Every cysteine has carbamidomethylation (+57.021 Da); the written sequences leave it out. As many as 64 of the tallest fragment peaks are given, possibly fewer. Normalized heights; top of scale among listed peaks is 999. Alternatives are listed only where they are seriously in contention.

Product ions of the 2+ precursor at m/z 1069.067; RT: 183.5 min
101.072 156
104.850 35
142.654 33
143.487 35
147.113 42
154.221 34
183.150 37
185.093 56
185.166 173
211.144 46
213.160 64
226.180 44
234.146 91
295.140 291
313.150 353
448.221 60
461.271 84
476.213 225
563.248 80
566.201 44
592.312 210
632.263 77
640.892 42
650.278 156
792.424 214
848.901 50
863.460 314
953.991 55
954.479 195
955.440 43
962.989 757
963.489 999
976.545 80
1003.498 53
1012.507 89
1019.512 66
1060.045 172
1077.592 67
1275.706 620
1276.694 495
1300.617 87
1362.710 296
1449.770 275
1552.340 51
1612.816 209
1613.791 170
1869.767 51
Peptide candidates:
* VIPSQYSSPTTIATVMNLSK (99%)
Modified residues: none
Chemical formula: C94H157N23O31S
Bonds covered: 14 of 19
Source protein: Peroxisomal bifunctional enzyme (EHHADH, Q08426)
Observed mass: 2136.119 Da
Peak labels: 147.113: y1+, 234.146: y2+, 461.271: y4+, 592.312: y5+, 792.424: y7+, 863.460: y8+, 976.545: y9+, 1077.592: y10+, 1275.706: y12+, 1362.710: y13+, 1449.770: y14+, 1612.816: y15+, 962.989: y18++, 1019.512: y19++, 213.160: b2+, 953.991: y18-H2O++, 954.479: y18-NH3++, 185.166: a2+, 1060.045: prec-H2O++, 183.150: internal-IP-CO, 185.093: internal-PS, 211.144: internal-IP, 295.140: internal-PSQ-H2O, 313.150: internal-PSQ, 476.213: internal-PSQY, 563.248: internal-PSQYS, 650.278: internal-PSQYSS, 101.072: immonium Q, 963.489: y18++ isotope

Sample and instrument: Species of origin: Homo sapiens. Sample conditions: method: Q Exactive, LC-MS/MS. The fragmentation method was HCD.